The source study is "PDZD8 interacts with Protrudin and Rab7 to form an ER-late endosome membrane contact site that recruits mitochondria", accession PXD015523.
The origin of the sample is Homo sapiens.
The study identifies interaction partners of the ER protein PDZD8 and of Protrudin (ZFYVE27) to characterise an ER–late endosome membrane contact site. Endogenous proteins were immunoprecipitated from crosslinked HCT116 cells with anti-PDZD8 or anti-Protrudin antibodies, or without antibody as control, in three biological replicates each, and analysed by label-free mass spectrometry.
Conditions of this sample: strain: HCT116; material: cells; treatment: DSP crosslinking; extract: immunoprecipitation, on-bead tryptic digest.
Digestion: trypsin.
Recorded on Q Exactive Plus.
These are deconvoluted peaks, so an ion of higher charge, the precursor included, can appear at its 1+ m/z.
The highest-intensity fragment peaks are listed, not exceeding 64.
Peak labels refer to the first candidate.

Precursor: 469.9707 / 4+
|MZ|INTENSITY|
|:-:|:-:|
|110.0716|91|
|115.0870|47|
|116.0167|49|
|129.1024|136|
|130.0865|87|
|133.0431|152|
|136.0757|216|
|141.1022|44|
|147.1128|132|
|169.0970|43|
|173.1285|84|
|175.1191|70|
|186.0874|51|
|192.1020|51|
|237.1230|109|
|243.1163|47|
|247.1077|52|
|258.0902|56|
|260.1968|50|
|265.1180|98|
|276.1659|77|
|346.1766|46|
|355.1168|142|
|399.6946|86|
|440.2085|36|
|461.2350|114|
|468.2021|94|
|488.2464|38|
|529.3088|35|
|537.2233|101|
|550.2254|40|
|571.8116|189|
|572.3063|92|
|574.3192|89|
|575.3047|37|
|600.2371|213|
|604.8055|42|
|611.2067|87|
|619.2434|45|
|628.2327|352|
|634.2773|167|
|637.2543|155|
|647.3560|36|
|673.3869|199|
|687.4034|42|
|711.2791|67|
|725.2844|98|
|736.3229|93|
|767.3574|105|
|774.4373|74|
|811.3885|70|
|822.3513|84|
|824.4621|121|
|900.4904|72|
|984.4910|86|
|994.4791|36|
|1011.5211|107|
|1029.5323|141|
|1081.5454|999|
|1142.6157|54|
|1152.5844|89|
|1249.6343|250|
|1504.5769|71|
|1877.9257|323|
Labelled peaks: 1081.55 y9; 628.23 b5; 1249.63 y11; 600.24 a5; 133.04 a1; 355.12 b3; 129.10 y1-H2O; 147.11 y1; 824.46 y7; 725.28 b6; 468.20 b4; 110.07 imm H; 1152.58 y10; 130.09 y1-NH3; 984.49 y8; 1504.58 b13; 260.20 y2; 687.40 y6; 440.21 a4
Top candidate: C[+57.0215]GHLC[+57.0215]PAPC[+57.0215]HDQALIK
Probability: 0.99
Modifications: carbamidomethylation on C1, carbamidomethylation on C5 and carbamidomethylation on C9
Elemental formula: C78H125N25O23S3
Error: -0.3 ppm
Cleavages seen: 11 of 15
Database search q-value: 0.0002
Organism: Homo sapiens